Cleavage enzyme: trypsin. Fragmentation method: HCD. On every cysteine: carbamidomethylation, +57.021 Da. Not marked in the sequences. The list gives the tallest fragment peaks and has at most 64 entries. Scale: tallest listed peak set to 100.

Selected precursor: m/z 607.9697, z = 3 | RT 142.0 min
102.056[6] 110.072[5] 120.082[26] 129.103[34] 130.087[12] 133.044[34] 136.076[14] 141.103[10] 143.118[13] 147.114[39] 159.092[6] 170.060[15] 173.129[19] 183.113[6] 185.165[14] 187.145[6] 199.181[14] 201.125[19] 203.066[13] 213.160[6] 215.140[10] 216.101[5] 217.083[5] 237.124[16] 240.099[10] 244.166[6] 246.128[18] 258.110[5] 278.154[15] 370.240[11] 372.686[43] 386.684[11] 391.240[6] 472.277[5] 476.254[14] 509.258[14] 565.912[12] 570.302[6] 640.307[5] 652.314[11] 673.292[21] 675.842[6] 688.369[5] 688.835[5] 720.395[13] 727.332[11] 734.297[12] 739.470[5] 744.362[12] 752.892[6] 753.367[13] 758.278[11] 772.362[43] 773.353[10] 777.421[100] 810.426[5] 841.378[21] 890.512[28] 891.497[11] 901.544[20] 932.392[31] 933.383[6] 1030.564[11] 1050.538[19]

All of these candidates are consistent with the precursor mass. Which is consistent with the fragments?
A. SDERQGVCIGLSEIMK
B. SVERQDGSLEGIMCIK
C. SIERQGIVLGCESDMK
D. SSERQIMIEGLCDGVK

A.

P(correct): 0.99
Explained peaks: 102.056 E immonium, 129.103 y1-H2O, 130.087 y1-NH3, 133.044 C(cam) immonium, 147.114 y1, 203.066 b2, 278.154 y2, 386.684 b7(2+), 391.240 y3, 673.292 b6, 720.395 y6, 744.362 a7, 772.362 b7, 777.421 y7, 810.426 y14(2+), 890.512 y8, 932.392 b8, 1050.538 y9